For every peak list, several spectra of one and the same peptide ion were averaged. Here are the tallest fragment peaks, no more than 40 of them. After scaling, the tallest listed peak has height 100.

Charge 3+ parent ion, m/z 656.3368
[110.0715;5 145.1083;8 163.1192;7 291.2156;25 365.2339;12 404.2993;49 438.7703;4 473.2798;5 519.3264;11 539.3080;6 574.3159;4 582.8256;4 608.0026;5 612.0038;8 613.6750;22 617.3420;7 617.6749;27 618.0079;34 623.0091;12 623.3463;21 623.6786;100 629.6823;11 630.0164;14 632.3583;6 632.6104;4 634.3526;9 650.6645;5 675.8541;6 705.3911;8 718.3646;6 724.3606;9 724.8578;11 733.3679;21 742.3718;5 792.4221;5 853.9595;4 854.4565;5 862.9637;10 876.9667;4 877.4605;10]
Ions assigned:
mz,ion
623.6786,precursor-H3PO4+++
404.2993,y2
291.2156,y1
733.3679,b11-H3PO4++
365.2339,b4-H3PO4++
519.3264,y3
634.3526,y4
145.1083,cleaved tag
705.3911,y5
675.8541,b10-H3PO4++
539.3080,b7-H3PO4++
792.4221,y6
650.6645,precursor-NH3+++
438.7703,b5-H3PO4++
582.8256,b8-H3PO4++
Proposed peptide: (itraq4)-RK(itraq4)SS(ph)FSNSADDIK(itraq4)
Est. probability: 0.60
Could also be: (itraq4)-RK(itraq4)S(ph)SFSNSADDIK(itraq4), probability 0.40
Source protein: Chromobox protein homolog 5 (Cbx5, Q61686); Organism: Mus musculus

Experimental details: organism=Mus musculus. Dissociation method: HCD.